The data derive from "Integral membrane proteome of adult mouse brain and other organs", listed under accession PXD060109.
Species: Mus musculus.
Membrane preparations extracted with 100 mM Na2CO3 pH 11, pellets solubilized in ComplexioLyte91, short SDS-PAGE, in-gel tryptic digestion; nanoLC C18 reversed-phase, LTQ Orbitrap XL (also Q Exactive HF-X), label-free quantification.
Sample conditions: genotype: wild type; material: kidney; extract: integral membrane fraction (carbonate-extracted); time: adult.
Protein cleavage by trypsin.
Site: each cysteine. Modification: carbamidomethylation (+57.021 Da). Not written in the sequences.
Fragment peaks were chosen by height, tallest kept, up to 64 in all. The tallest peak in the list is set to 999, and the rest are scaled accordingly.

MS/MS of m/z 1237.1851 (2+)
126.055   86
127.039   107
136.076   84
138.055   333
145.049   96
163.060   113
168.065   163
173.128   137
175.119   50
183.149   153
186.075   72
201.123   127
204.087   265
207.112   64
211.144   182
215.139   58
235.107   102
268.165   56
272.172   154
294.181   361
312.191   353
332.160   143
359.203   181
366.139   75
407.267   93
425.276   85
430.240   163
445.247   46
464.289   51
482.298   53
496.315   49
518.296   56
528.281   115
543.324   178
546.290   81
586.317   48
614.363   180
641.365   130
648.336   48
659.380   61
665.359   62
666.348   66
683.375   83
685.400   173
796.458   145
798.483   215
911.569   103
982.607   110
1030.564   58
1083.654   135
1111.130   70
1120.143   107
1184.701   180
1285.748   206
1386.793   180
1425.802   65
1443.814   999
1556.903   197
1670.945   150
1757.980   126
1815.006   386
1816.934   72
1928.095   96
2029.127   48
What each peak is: y1 +R = 175.12; y2 +P = 272.17; y3 +S = 359.20; y4 +A = 430.24; y5 +L = 543.32; y6 +A = 614.36; y7 +A = 685.40; y8 +L = 798.48; y9 +I = 911.57; y10 +A = 982.61; y11 +T = 1083.65; y12 +T = 1184.70; y13 +T = 1285.75; y14 +T = 1386.79; y15 +G = 1443.81; y16 +I = 1556.90; y17 +N = 1670.95; y18 +S = 1757.98; y19 +G = 1815.01; y20 +L = 1928.10; y21 +T = 2029.13; y23++ +PL = 1120.14; b2 +AY = 235.11; b3 +P = 332.16; b4 +L = 445.25; b5 +T = 546.29; b6 +L = 659.38; b10 = 1030.56; y15-H2O = 1425.80; y23-H2O++ = 1111.13; b5-H2O = 528.28; b6-H2O = 641.37; a2 = 207.11; a5 = 518.30; internal-PL-CO = 183.15; internal-PL = 211.14; internal-LT = 215.14; internal-PLT-H2O = 294.18; internal-PLT = 312.19; internal-PLTL = 425.28; internal-PLTLG = 482.30; Imm-Y = 136.08
Ranked matches:
* AYPLTLGSNIGTTTTAILAALASPR [0.99]
Modified residues: none
Molecular formula: C110H185N29O35
Calculated monoisotopic mass: 2472.3588 Da
Share of listed intensity explained: 74%
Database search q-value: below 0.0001
Taxon: Mus musculus
Precursor neutral mass: 2472.356 Da
Residues whose order the peaks leave open: A1-Y2